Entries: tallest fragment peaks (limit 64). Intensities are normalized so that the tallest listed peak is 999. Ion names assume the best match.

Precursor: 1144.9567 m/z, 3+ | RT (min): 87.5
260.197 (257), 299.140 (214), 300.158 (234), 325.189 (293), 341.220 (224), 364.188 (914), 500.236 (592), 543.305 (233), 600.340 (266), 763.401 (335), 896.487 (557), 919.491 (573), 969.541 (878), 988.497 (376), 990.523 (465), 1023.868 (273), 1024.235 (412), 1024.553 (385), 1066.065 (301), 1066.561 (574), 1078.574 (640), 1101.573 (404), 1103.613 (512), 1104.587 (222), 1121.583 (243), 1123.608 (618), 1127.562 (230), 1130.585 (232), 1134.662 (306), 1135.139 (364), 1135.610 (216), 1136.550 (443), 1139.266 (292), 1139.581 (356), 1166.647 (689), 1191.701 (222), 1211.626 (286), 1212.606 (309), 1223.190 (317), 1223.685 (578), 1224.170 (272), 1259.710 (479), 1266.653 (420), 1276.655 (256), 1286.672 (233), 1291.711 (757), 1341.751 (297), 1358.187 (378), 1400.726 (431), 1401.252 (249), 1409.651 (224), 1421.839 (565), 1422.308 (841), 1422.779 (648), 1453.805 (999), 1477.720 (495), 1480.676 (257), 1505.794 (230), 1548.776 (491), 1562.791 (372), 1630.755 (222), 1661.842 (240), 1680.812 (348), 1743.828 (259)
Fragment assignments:
260.197 y_2
325.189 PQV internal
341.220 QVL internal
364.188 b_3
988.497 b_8
1101.573 b_9
1139.266 parent-NH3^3+
1166.647 y_23^2+
1223.190 y_24^2+
1223.685 y_24^2+ isotope
1259.710 y_25-CH4SO^2+
1266.653 b_24^2+
1291.711 y_25^2+
1453.805 y_28^2+
Plausible peptides:
* TVYYPQVHLGTISGAGM[Oxidation]VRPTSVTPGLFQVLK, probability 0.60

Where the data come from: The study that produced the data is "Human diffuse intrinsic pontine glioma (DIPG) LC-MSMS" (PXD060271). Source species: Homo sapiens. Sample conditions: material: cells; extract: anti-Flag immunoprecipitation. Peptides were produced with trypsin as the protease. These are HCD spectra acquired on Q Exactive HF.